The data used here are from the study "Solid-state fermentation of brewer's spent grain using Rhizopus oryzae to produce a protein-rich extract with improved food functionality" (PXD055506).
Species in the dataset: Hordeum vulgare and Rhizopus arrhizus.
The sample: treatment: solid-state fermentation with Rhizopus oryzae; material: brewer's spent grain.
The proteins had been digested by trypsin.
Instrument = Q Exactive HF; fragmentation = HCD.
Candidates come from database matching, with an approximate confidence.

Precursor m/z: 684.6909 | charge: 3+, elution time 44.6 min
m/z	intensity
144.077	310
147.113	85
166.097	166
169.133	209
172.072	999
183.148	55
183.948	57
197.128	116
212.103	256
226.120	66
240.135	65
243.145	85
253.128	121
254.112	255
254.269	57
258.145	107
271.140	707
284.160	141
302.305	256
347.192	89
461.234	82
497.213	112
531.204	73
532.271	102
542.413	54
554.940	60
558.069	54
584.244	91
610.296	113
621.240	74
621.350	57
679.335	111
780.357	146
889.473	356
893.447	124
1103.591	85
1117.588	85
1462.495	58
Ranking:
1. NGVPVSPFHDIPLFANAEK [very strong, 99%]
Modified residues: none
Theoretical neutral mass: 2051.0476 Da
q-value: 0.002
Observed mass: 2051.051 Da
Stretches of unproven order: N1-G2, P4-H9, D10-I11, P12-L13, A17-E18
Peaks accounted for: a2 144.08, y1 147.11, int(VP-28) 169.13, b2 172.07, int(VP) 197.13, a3 243.15, b3-18 253.13, b3-17 254.11, y2-18 258.15, b3 271.14, int(PVS) 284.16, y3 347.19, y4 461.23, int(PFHD) 497.21, y5 532.27, int(PFHDI) 610.30, y6 679.34, y8 889.47, y10 1117.59